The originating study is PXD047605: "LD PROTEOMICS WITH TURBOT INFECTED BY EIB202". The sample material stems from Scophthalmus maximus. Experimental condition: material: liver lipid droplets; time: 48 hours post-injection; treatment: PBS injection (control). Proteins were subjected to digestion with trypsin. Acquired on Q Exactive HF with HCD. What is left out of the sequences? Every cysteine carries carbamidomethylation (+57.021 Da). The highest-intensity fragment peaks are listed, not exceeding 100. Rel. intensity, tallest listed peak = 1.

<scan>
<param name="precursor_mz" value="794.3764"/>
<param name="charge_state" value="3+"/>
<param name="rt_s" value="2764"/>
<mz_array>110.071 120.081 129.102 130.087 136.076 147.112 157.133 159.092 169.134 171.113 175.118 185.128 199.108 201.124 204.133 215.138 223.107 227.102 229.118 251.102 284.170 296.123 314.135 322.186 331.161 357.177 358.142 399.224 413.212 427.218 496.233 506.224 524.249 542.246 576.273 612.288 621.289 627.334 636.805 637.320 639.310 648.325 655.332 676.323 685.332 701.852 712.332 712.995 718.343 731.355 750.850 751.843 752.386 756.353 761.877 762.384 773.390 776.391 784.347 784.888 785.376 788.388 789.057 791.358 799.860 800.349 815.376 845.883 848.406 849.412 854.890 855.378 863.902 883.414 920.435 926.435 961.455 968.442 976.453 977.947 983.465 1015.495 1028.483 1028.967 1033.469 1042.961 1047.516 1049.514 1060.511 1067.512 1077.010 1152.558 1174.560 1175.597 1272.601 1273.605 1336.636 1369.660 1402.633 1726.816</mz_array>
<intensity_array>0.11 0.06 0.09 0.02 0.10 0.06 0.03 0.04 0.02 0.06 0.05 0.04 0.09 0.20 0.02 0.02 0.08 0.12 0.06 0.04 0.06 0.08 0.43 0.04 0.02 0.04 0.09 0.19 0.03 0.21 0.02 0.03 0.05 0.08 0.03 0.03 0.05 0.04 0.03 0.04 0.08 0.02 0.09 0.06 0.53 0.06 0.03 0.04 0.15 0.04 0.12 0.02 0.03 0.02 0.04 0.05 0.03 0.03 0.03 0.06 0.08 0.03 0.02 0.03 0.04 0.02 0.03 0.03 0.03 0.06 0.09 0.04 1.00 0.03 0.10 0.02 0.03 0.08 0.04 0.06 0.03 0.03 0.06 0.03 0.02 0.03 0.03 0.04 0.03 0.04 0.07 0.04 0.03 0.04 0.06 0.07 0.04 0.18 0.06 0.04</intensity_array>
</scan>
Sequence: DLPTDIPEMPPCTFKPEEHK (prob. 0.99)
Mass error: -0.2 ppm; Explained intensity: 71%; Bonds covered: 14 of 19; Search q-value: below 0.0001; Measured neutral mass: 2380.107 Da; Order not fixed by the main ion series: D1-L2, P11-K15
Annotated peaks: y(1) (147.11), y(2) (284.17), y(3) (413.21), y(5) (639.31), y(10) (1272.60), y(10) 2+ (636.81), y(11) (1369.66), y(11) 2+ (685.33), y(12) 2+ (750.85), y(13) 2+ (815.38), y(14) (1726.82), y(14) 2+ (863.90), y(16) 2+ (977.95), y(17) 2+ (1028.48), y(18) 2+ (1077.01), y(18) 3+ (718.34), b(2) (229.12), b(4) (427.22), b(5) (542.25), b(6) (655.33), b(7) (752.39), b(16) 2+ (920.44), y(1)-H2O (129.10), y(1)-NH3 (130.09), y(4)-H2O (524.25), y(5)-H2O (621.29), y(11)-H2O 2+ (676.32), y(14)-H2O 2+ (854.89), y(14)-NH3 2+ (855.38), b(6)-H2O (637.32), b(17)-NH3 2+ (976.45), a(2) (201.12), a(4) (399.22), a(6) (627.33), internal PT-CO (171.11), internal PT (199.11), internal PE (227.10), internal PTD-H2O (296.12), internal PTD (314.14), internal PEM (358.14), internal PPCTFK (731.36), immonium H (110.07), immonium F (120.08), y(10) M+1 (1273.61)